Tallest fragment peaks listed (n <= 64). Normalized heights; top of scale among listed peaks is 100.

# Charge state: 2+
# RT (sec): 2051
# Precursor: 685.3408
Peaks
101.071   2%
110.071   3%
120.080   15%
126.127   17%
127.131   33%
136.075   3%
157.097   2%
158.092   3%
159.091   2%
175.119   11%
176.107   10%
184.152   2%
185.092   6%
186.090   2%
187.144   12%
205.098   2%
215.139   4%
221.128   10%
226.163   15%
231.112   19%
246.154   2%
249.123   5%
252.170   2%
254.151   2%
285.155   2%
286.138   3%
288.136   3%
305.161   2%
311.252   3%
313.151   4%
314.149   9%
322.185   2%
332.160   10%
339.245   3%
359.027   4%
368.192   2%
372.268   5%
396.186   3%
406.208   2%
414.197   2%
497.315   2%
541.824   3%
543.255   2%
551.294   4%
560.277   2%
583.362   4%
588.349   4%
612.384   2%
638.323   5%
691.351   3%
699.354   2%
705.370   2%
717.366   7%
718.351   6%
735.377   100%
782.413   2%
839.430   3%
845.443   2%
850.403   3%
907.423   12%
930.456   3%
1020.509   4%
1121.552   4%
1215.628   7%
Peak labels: 175.119: y1 +R; 322.185: y2 +F; 551.294: y5 +GAT; 638.323: y6 +S; 735.377: y7 +P; 368.192: y7++; 850.403: y8 +D; 907.423: y9 +G; 1020.509: y10 +L; 1121.552: y11 +T; 249.123: b2 +FT; 158.092: y1-NH3; 305.161: y2-NH3; 406.208: y3-NH3; 717.366: y7-H2O; 718.351: y7-NH3; 231.112: b2-H2O; 332.160: b3-H2O; 221.128: a2; 157.097: int PS-CO; 185.092: int PS; 187.144: int TL-CO; 215.139: int TL; 286.138: int LGD; 313.151: int PSGA; 414.197: int PSGAT; 120.080: immonium F
Candidate: FTTLGDPSGATFR [almost certain]
Modified residues: none
Formula: C61H92N16O20
Calculated mass: 1368.6674 Da
Precursor mass error: -0.2 ppm
Order not shown by the fragments: F1-T2, G9-T11

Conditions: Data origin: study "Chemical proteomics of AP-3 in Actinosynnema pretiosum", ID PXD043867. Source organism: Actinosynnema pretiosum. Conditions of this sample: strain: ATCC 31280; material: mycelium cell lysate; genotype: wild type; extract: photoaffinity probe pull-down, streptavidin enrichment; tmt mix: dead-YNE control probe (126) and QG-YNE AP-3 probe (127). Digestion protease: trypsin. Instrument = Orbitrap Fusion Lumos; fragmentation = HCD.